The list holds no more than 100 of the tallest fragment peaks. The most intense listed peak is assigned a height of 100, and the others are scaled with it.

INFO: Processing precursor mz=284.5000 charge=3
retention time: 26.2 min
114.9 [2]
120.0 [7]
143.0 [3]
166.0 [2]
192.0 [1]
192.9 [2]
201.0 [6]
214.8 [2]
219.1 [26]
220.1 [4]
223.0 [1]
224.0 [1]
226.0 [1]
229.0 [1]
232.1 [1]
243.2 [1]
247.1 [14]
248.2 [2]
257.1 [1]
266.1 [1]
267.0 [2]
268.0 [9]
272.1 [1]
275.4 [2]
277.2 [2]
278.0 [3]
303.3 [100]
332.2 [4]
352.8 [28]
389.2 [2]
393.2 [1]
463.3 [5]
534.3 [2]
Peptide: FVAAMGKK - 99%
Monoisotopic mass: 850.4735 Da
Error: +5.5 ppm
Matched intensity: 77%
Cleavages seen: 5 of 7
Observed mass: 850.478 Da
Peak labels: 332.2 is y3+ +GKK | 463.3 is y4+ +M | 268.0 is y5++ +A | 303.3 is y6++ +A | 352.8 is y7++ +V | 247.1 is b2+ +FV | 219.1 is a2+

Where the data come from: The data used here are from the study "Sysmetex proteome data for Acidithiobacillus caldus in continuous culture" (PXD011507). Species: Acidithiobacillus caldus. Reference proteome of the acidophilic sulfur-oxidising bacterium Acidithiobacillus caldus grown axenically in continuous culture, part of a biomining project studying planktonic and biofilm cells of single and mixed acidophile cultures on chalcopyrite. Acetone-precipitated proteins dissolved in urea/thiourea, reduced with DTT, alkylated with iodoacetamide, digested with LysC then trypsin, desalted on STAGE tips; nano-LC with a 180 min gradient, Orbitrap MS/MS, positive mode, data-dependent acquisition. Experimental condition: strain: DSM 8584; genome: GCF_000175575.2; setting: axenic continuous culture, 38 °C; medium: Mackintosh basal salt medium with 5 mM potassium tetrathionate, pH 2.0. The digestion used trypsin. Mass spectrometer: LTQ Orbitrap Elite. Fragmentation method: CID. Fragment tolerance: 0.5 m/z.